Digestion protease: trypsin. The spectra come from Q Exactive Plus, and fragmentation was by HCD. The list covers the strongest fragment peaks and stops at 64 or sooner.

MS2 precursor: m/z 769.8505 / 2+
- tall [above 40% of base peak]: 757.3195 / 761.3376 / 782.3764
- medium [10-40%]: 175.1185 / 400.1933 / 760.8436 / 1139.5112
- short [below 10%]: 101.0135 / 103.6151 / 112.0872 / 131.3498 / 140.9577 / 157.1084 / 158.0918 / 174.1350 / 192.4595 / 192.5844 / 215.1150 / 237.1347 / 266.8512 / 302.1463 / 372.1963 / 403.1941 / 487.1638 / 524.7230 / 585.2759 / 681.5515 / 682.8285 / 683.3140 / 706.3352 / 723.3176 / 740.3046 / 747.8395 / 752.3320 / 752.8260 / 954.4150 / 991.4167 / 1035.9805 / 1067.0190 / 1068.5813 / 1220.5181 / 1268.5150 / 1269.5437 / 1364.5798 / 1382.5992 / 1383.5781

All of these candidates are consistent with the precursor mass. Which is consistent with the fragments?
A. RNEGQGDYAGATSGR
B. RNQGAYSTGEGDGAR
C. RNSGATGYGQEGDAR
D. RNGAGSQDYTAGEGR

RNEGQGDYAGATSGR, choice A. How many b and y ions match? 12 for A, 3 for B, 3 for C and 3 for D.

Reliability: 99%
Peak identities: immonium R-NH3 112.0872; y1-H2O 157.1084; y1-NH3 158.0918; y1 175.1185; y2-NH3 215.1150; y3-NH3 302.1463; a3 372.1963; b3 400.1933; y4-NH3 403.1941; b10++ 524.7230; b5 585.2759; b7-NH3 740.3046; b7 757.3195; precursor-H2O++ 760.8436; precursor-NH3++ 761.3376; y8 782.3764; y10 954.4150; b9 991.4167; y12 1139.5112; b12 1220.5181; b14 1364.5798; y14 1382.5992